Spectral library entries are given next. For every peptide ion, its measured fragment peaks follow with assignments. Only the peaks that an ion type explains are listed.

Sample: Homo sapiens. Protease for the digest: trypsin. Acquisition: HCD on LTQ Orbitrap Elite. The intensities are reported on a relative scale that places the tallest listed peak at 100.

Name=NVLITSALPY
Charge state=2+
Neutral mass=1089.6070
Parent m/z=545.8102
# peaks
186.124 | 30 a2
214.119 | 21 b2
227.177 | 7 internal-LI
279.134 | 100 y2
327.203 | 28 b3
440.290 | 8 b4
Confidence: very strong

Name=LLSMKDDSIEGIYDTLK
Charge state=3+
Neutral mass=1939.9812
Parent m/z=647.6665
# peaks
102.055 | 26 imm(E)
129.102 | 58 y1-H2O
136.075 | 36 imm(Y)
147.113 | 27 y1
173.128 | 13 internal-LS-CO
199.181 | 100 a2
201.123 | 11 internal-LS
215.138 | 14 internal-TL
227.175 | 24 b2
260.141 | 11 internal-MK
260.197 | 15 y2
279.097 | 16 internal-YD
361.244 | 31 y3
476.271 | 33 y4
639.335 | 76 y5
748.880 | 13 y13++
752.413 | 16 y6
803.401 | 11 b7
809.440 | 82 y7
857.912 | 35 y15++
872.414 | 33 b8-H2O
890.426 | 67 b8
920.471 | 20 y8-H2O
938.483 | 75 y8
1189.577 | 11 b11
1368.645 | 26 y12
Confidence: very strong

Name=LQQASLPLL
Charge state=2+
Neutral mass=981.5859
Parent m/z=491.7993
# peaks
101.071 | 15 imm(Q)
132.102 | 77 y1
183.149 | 100 internal-LP-CO
200.103 | 24 internal-QA
211.144 | 81 internal-LP
225.123 | 12 b2-NH3
227.175 | 11 y2-H2O
242.151 | 63 b2
245.187 | 34 y2
257.125 | 30 internal-QQ
269.124 | 30 internal-QAS-H2O
287.135 | 20 internal-QAS
328.161 | 14 internal-QQA
342.240 | 69 y3
370.207 | 50 b3
400.220 | 14 internal-QASL
441.243 | 29 b4
510.268 | 55 b5-H2O
511.250 | 13 b5-NH3
528.276 | 57 b5
613.364 | 28 a6
623.352 | 86 b6-H2O
641.362 | 66 b6
720.403 | 12 b7-H2O
851.506 | 11 b8
Confidence: very strong

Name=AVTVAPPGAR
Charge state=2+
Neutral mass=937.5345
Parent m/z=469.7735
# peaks
141.102 | 4 internal-AP-CO
143.118 | 47 a2
169.097 | 4 internal-AP
171.113 | 36 b2
173.128 | 33 internal-VT-CO
175.119 | 7 y1
183.113 | 4 internal-VT-H2O
201.123 | 24 internal-VT
249.145 | 20 y5++
254.150 | 27 b3-H2O
272.160 | 31 b3
284.665 | 4 y6++
303.176 | 3 y3
353.218 | 13 b4-H2O
371.230 | 4 b4
383.203 | 6 y4-NH3
400.231 | 16 y4
424.257 | 3 b5-H2O
480.255 | 15 y5-NH3
497.283 | 100 y5
551.293 | 4 y6-NH3
568.320 | 97 y6
667.389 | 34 y7
768.436 | 64 y8
Confidence: very strong

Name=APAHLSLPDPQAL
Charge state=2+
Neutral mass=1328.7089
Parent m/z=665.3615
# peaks
101.071 | 13 imm(Q)
110.071 | 8 imm(H)
132.102 | 19 y1
141.103 | 6 a2
198.124 | 12 internal-PQ-CO
203.140 | 16 y2
213.087 | 18 internal-PD
226.119 | 68 internal-PQ
297.156 | 15 internal-PQA
313.187 | 9 y3-H2O
377.193 | 19 b4
411.224 | 18 y4-NH3
419.241 | 8 internal-PAHL
428.251 | 23 y4
438.197 | 9 internal-PDPQ
451.742 | 10 b9++
462.282 | 9 a5
490.278 | 24 b5
500.263 | 7 b10++
559.298 | 10 b6-H2O
577.309 | 19 b6
640.330 | 7 y6
662.399 | 9 a7
672.382 | 25 b7-H2O
690.393 | 55 b7
884.461 | 8 b9-H2O
902.473 | 100 b9
999.524 | 8 b10
Confidence: very strong